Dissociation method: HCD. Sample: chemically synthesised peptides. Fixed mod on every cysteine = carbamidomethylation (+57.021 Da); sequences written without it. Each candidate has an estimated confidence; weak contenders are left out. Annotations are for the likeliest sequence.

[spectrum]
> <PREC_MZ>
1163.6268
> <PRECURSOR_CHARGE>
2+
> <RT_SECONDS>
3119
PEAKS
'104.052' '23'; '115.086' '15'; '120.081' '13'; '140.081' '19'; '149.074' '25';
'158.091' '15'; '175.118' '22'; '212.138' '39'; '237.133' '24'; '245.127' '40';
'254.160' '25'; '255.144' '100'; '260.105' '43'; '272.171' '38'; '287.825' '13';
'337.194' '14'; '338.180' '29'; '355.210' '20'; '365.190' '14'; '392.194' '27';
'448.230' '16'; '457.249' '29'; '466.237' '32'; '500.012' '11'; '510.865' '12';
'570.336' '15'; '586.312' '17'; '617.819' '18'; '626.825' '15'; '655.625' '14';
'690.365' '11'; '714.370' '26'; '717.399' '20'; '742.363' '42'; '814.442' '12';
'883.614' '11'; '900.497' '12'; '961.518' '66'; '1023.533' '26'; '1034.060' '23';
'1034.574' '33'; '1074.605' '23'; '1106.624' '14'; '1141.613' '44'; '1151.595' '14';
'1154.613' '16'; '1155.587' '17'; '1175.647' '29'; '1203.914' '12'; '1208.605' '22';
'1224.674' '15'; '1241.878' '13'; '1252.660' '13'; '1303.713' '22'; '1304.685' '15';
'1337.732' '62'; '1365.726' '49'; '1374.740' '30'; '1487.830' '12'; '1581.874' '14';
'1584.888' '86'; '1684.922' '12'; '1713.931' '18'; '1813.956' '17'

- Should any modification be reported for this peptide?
  No, none.

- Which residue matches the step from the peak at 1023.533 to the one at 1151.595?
  Subtraction gives 128.062, which matches the residue mass of glutamine (Q) (128.059).

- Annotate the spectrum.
  175.118 y1+, 272.171 y2+, 457.249 y5+, 570.336 y6+, 717.399 y7+, 961.518 y9+, 1074.605 y10+, 1175.647 y11+, 1303.713 y12+, 1374.740 y13+, 1487.830 y14+, 1584.888 y15+, 260.105 b2+, 742.363 b6+, 1023.533 b9+, 1151.595 b10+, 626.825 b11++, 1365.726 b12+, 158.091 y1-NH3+, 254.160 y2-H2O+, 255.144 y2-NH3+, 617.819 b11-H2O++, 714.370 a6+, 1337.732 a12+, 1154.613 precursor-H2O++, 245.127 internal PF, 337.194 internal PRT-H2O, 355.210 internal PRT, 392.194 internal PFF, 104.052 Imm-M, 120.081 Imm-F

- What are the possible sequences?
  MQPRTQPLAQTLPFFLGGAPR
Reliability: high

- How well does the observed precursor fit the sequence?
  That is an error of -1.1 ppm, since the calculated m/z is 1163.6281.

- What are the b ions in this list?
  b2, b6, b9, b10, b11 and b12.